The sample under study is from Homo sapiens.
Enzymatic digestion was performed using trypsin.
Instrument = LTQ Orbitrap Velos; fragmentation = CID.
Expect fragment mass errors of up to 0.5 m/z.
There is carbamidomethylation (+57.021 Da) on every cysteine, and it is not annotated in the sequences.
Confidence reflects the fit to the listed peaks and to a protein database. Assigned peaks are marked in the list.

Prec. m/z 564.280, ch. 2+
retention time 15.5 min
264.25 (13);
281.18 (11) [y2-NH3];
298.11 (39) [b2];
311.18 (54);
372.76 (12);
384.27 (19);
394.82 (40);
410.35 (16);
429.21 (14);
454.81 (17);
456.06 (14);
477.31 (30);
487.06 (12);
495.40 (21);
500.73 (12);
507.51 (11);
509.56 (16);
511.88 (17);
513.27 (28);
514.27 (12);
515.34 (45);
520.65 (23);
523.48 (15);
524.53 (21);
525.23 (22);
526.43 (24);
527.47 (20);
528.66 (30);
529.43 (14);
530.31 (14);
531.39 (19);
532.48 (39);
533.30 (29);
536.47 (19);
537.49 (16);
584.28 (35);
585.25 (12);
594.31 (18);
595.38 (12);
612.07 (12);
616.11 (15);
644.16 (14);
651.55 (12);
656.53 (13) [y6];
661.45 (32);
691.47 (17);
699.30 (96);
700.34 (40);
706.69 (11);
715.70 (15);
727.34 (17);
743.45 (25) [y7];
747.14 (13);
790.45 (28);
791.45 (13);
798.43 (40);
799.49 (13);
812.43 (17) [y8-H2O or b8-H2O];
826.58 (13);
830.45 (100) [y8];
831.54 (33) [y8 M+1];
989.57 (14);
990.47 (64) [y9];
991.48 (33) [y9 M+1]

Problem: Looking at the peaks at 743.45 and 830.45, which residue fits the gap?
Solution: With a residue mass of 87.03, serine (S) matches the gap of 87.00.

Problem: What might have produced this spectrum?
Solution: HCSSSIGTIR[Label:13C(6)15N(4)]
Posterior probability: 0.99